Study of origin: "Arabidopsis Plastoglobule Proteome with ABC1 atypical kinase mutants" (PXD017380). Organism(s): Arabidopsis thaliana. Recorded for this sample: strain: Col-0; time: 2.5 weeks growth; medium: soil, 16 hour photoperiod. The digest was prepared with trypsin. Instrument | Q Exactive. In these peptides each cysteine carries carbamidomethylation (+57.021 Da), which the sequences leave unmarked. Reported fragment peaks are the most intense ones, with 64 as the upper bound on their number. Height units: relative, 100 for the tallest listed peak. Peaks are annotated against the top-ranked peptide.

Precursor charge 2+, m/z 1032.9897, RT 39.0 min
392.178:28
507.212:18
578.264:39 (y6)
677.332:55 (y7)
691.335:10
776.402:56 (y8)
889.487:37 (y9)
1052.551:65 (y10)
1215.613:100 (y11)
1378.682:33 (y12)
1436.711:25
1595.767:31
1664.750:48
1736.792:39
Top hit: TVEADNGYYYLVVADGGMK
How sure: 90%
Modified residues: none | Theoretical neutral mass: 2063.9510 Da | Error: +6.7 ppm | Share of listed intensity explained: 66% | Cleavages seen: 7 of 18 | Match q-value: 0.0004